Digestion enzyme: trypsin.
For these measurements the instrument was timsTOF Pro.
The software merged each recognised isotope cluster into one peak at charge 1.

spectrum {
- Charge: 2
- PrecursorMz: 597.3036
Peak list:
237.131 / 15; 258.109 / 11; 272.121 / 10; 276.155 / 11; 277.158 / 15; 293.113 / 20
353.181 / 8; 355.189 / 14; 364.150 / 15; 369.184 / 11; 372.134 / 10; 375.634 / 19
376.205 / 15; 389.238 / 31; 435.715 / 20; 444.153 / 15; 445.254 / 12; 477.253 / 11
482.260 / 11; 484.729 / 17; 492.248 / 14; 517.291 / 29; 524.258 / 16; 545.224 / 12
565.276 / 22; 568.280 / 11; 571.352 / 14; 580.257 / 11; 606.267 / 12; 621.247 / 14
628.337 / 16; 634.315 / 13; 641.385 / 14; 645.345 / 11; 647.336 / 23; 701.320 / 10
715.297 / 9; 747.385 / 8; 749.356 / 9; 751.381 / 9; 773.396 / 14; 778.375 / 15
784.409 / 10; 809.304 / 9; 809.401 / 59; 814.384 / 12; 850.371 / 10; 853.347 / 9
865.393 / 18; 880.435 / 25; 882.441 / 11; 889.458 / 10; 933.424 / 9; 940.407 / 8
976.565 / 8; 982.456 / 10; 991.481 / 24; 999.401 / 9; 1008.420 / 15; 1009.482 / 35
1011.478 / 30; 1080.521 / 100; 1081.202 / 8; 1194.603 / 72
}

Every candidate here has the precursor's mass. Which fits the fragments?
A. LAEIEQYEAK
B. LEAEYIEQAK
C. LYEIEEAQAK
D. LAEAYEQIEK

D, LAEAYEQIEK. Match counts for b and y ions: 3 for A, 4 for B, 2 for C and 7 for D.

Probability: 0.99
Fragment matches:
int(AEA) 272.12
y2 276.16
int(EAY) 364.15
y3 389.24
y4 517.29
y5-H2O 628.34
y6 809.40
y7 880.44
y8-H2O 991.48
y8 1009.48
y9 1080.52